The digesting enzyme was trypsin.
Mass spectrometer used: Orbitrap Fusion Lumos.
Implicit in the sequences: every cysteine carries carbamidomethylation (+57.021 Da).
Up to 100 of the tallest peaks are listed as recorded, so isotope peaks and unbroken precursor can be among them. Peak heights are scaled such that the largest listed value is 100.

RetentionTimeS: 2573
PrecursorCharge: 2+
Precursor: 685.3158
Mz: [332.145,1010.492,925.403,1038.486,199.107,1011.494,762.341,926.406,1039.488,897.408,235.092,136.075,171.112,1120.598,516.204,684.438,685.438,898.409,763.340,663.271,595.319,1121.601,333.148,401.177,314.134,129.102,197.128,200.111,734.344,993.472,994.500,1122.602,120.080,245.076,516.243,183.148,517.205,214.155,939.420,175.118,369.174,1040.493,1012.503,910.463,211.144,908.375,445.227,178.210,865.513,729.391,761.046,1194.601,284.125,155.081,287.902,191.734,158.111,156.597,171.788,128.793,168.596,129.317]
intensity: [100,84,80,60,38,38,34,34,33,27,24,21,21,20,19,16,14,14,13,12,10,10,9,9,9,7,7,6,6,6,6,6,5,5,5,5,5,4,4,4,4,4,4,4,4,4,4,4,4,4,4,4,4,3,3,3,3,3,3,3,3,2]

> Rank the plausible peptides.
REDDFVYLPTD
ID confidence: 0.99

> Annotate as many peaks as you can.
ion	m/z
imm(F)	120.080
imm(Y)	136.075
PT-CO internal	171.112
LP-CO internal	183.148
PT internal	199.107
PT internal isotope	200.111
LP internal	211.144
y2+	235.092
ED internal	245.076
y3-H2O+	314.134
y3+	332.145
y3+ isotope	333.148
b3+	401.177
y4+	445.227
b4+	516.204
b4+ isotope	517.205
b5+	663.271
a6+	734.344
b6+	762.341
b6+ isotope	763.340
a7+	897.408
a7+ isotope	898.409
b7-NH3+	908.375
b7+	925.403
b7+ isotope	926.406
a8+	1010.492
a8+ isotope	1011.494
a8+ 2nd isotope	1012.503
b8+	1038.486
b8+ isotope	1039.488
b8+ 2nd isotope	1040.493

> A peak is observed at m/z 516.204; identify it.
m/z 516.204 represents b4+, namely the first 4 residues (REDD), charge 1+.

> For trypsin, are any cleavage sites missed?
Cleavage did not occur after R1; the total is 1.

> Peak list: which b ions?
b3, b4, b5, b6, b7 and b8.